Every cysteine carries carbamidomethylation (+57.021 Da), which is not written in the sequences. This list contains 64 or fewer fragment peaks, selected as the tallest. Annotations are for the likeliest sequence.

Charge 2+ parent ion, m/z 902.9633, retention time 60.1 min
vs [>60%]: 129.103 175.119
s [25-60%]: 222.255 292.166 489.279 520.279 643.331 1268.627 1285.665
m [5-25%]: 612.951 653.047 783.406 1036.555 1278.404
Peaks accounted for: 175.119: y1 +R, 489.279: y4 +NIS, 1285.665: y11, 643.331: y11 2+, 292.166: b2 +YK, 520.279: b4 +LD, 1268.627: y11-NH3
Peptide candidates:
* YKLDPSTPREENISR [0.90]
PTMs: none | Formula: C77H125N23O27 | Monoisotopic mass: 1803.9115 Da | Precursor mass error: +0.3 ppm | Explained intensity: 63% | Backbone bonds with an ion: 4 of 14 | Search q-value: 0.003 | Observed mass: 1803.912 Da

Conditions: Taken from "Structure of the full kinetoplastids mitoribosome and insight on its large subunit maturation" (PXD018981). Species listed for the study: Leishmania tarentolae and Trypanosoma cruzi cruzi. The enzyme used for digestion was trypsin. How were the spectra acquired? On Q Exactive, using HCD.